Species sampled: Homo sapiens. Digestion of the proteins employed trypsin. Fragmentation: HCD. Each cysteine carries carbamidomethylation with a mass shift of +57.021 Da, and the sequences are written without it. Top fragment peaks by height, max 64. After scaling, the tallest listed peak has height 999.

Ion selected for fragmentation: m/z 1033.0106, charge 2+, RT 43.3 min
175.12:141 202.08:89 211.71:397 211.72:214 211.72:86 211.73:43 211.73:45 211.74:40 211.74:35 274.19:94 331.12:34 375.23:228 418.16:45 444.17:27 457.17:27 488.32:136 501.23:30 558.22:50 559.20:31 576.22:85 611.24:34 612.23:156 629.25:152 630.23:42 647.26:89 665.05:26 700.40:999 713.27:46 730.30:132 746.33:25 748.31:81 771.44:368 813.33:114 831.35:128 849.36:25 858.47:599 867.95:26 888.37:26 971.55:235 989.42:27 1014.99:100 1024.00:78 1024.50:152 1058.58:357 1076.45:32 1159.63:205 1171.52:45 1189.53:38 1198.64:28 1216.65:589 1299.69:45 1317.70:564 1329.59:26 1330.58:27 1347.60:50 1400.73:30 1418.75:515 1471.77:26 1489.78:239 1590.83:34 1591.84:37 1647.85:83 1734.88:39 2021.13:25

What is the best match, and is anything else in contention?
{"NSESGTATTGTSLSAPDITVR": "very high, 99%"}

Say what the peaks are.
175.12 y1 +R | 274.19 y2 +V | 375.23 y3 +T | 488.32 y4 +I | 700.40 y6 +PD | 771.44 y7 +A | 858.47 y8 +S | 971.55 y9 +L | 1058.58 y10 +S | 1159.63 y11 +T | 1216.65 y12 +G | 1317.70 y13 +T | 1418.75 y14 +T | 1489.78 y15 +A | 1590.83 y16 +T | 1647.85 y17 +G | 1734.88 y18 +S | 867.95 y18 2+ | 202.08 b2 +NS | 331.12 b3 +E | 418.16 b4 +S | 576.22 b6 +GT | 647.26 b7 +A | 748.31 b8 +T | 849.36 b9 +T | 1198.64 y12-H2O | 1299.69 y13-H2O | 1400.73 y14-H2O | 1471.77 y15-H2O | 457.17 b5-H2O | 558.22 b6-H2O | 559.20 b6-NH3 | 629.25 b7-H2O | 630.23 b7-NH3 | 730.30 b8-H2O | 831.35 b9-H2O | 888.37 b10-H2O | 989.42 b11-H2O | 1076.45 b12-H2O | 1189.53 b13-H2O | 1347.60 b15-H2O | 1024.00 p-H2O 2+ | 1024.50 p-NH3 2+ | 1591.84 y16 isotope

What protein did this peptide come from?
Highly divergent homeobox (HDX, Q7Z353), residues 63 to 83.

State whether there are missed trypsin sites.
Zero.

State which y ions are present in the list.
y1, y2, y3, y4, y6, y7, y8, y9, y10, y11, y12, y13, y14, y15, y16, y17 and y18.

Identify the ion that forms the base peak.
m/z 700.40, ion y6, the last 6 residues (PDITVR), charge 1+.